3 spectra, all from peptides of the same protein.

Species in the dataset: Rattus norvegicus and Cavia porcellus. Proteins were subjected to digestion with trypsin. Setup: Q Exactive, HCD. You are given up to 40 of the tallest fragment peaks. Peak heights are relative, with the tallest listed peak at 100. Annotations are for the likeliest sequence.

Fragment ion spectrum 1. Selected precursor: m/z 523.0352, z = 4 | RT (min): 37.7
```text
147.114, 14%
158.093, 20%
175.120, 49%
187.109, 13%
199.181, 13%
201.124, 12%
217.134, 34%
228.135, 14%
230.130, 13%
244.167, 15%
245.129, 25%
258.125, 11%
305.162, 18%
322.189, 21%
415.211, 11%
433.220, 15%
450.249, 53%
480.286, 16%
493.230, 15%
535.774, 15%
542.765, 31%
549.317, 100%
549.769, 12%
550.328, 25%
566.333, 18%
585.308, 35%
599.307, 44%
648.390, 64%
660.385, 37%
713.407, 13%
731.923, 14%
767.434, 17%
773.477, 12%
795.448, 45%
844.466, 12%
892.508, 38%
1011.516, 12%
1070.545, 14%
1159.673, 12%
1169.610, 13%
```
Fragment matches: 175.120 (y1); 322.189 (y2); 450.249 (y3); 549.317 (y4); 648.390 (y5); 795.448 (y6); 892.508 (y7); 1159.673 (y10); 731.923 (y12^2); 187.109 (b2); 542.765 (b10^2); 599.307 (b11^2); 158.093 (y1-17); 305.162 (y2-17); 433.220 (y3-17); 217.134 (int(PF-28)); 228.135 (int(VQ)); 245.129 (int(PF))
Rank 1: VSTDSHFRPGIPFVVQFR
Match probability: 99%

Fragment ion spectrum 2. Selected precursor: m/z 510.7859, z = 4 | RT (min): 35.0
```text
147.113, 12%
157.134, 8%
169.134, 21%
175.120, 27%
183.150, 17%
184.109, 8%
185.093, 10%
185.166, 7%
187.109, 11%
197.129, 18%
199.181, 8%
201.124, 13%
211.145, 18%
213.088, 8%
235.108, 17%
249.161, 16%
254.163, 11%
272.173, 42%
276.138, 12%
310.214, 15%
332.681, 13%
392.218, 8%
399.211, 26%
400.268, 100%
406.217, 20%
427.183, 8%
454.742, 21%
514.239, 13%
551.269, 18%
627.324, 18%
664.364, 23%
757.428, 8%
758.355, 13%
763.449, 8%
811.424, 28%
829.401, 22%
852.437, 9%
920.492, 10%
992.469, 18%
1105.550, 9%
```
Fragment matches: 147.113 (y1); 400.268 (y3); 757.428 (y6); 920.492 (y7); 551.269 (b4); 276.138 (b4^2); 664.364 (b5); 332.681 (b5^2); 811.424 (b6); 406.217 (b6^2); 454.742 (b7^2); 310.214 (int(PLV))
Rank 1: QRHELFPLVYIEDPRK
Match probability: 99%

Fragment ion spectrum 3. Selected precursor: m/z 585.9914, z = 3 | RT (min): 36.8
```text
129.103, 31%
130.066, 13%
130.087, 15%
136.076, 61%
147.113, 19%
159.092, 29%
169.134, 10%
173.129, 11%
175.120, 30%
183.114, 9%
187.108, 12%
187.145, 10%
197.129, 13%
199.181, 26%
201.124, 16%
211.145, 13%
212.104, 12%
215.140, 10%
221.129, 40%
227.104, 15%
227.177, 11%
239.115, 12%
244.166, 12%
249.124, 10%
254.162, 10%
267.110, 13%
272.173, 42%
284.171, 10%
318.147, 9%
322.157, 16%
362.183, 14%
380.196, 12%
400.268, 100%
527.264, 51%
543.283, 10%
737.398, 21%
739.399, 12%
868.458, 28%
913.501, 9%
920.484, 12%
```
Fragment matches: 147.113 (y1); 400.268 (y3); 920.484 (y7); 267.110 (b2); 380.196 (b3); 527.264 (b4); 737.398 (b6); 129.103 (y1-18); 130.087 (y1-17); 362.183 (b3-18); 239.115 (a2); 211.145 (int(PL)); 254.162 (int(PR)); 136.076 (imm. Y)
Rank 1: HELFPLVYIEDPRK
Match probability: 99%

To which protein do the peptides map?
Murinoglobulin (Q60488, Cavia porcellus).

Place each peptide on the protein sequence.
QRHELFPLVYIEDPRK (157-172), HELFPLVYIEDPRK (159-172), VSTDSHFRPGIPFVVQFR (357-374).

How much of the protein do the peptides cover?
The peptides cover 34 of the 1464 residues, i.e. 2%.